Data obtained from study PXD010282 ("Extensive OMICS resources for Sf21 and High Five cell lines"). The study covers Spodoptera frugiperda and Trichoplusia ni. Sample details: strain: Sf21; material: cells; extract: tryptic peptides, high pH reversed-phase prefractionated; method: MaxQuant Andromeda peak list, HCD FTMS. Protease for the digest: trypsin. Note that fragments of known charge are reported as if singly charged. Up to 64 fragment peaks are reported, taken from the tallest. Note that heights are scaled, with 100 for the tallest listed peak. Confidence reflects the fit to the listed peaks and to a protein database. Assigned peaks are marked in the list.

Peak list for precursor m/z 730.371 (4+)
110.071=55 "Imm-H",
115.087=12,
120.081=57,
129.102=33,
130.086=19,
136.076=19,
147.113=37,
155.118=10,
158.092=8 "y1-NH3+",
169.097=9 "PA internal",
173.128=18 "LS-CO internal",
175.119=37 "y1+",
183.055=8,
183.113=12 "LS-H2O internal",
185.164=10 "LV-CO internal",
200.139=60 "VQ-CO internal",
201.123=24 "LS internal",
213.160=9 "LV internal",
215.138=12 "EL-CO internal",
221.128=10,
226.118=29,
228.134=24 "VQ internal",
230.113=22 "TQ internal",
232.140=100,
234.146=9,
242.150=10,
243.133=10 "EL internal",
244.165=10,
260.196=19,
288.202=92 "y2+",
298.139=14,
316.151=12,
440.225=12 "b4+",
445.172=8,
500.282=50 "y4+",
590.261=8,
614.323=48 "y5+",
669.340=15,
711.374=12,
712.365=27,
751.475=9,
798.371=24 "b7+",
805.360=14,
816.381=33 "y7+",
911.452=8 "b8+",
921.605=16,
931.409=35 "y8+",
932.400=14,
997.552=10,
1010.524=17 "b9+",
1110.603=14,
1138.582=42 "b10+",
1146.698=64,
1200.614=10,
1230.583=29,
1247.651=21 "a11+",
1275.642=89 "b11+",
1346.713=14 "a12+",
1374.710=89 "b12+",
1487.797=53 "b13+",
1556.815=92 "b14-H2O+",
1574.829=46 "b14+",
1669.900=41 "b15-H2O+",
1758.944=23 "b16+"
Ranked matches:
* RPADTQELVQHVLSLATQDSDNPDLR (firm)
Modified residues: none
Calculated monoisotopic mass: 2917.4530 Da
Backbone bonds with an ion: 16 of 25
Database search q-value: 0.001
Neutral mass: 2917.455 Da
Residues the ladder does not order: R1-D4, T5-E7, L15-A16, T17-Q18, S20-D21, P23-D24